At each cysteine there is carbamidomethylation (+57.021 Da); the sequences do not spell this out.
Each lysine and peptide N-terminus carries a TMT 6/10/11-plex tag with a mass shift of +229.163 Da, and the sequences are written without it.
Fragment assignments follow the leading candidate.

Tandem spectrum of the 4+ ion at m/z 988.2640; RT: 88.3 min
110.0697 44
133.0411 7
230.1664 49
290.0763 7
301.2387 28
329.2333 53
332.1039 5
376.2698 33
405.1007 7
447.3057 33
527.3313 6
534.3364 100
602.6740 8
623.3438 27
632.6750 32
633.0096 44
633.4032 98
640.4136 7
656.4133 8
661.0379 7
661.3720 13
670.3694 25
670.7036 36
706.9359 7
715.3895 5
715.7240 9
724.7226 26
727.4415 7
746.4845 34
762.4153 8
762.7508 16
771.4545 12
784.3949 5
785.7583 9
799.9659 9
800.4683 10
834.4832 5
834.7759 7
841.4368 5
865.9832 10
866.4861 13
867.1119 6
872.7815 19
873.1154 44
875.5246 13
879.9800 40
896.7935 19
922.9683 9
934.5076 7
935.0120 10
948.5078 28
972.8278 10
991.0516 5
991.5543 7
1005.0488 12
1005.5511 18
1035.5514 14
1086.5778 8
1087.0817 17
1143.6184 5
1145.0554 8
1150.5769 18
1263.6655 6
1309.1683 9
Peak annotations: 376.2698 y1 +K, 447.3057 y2 +A, 534.3364 y3 +S, 633.4032 y4 +V, 746.4845 y5 +I, 875.5246 y6 +E, 1035.5514 y7 +C, 1150.5769 y8 +D, 1263.6655 y9 +L, 329.2333 b1 +V, 527.3313 b3 +PT, 640.4136 b4 +I, 727.4415 b5 +S, 656.4133 b8^2 +INK, 706.9359 b9^2 +T, 771.4545 b10^2 +E, 799.9659 b11^2 +G, 879.9800 b12^2 +C, 948.5078 b13^2 +H, 632.6750 b13^3, 1005.0488 b14^2 +L, 670.3694 b14^3, 1086.5778 b15^2 +Y, 724.7226 b15^3, 762.4153 b16^3 +L, 872.7815 b19^3 +SED, 301.2387 a1, 290.0763 internal CE, 332.1039 internal SED, 405.1007 internal DCE, 110.0697 H immonium, 133.0411 C(cam) immonium, 230.1664 whole tag, 633.0096 b13^3+i, 670.7036 b14^3+i, 762.7508 b16^3+i, 800.4683 b11^2+i, 873.1154 b19^3+i, 1005.5511 b14^2+i, 1087.0817 b15^2+i
Rank 1: VPTISINKTEGCHLYLSEDALDCEIVSAK
Posterior probability: 99%
Mods: only the fixed ones; Precursor mass error: -13.1 ppm; Backbone bonds with an ion: 23 of 28; Source protein: Adenylyl cyclase-associated protein 2 (Cap2, Q9CYT6); Location: 407-435; Organism: Mus musculus; Stretches of unproven order: P2-T3, I6-K8, S17-D19

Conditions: Sample species: Mus musculus. The sample: run type: fraction series; material: striatum; mixed conditions: vehicle + L-dopa and sitagliptin + L-dopa; fraction: fraction 07. Digestion: trypsin. Fragmentation by HCD; spectra measured on Orbitrap Exploris 240.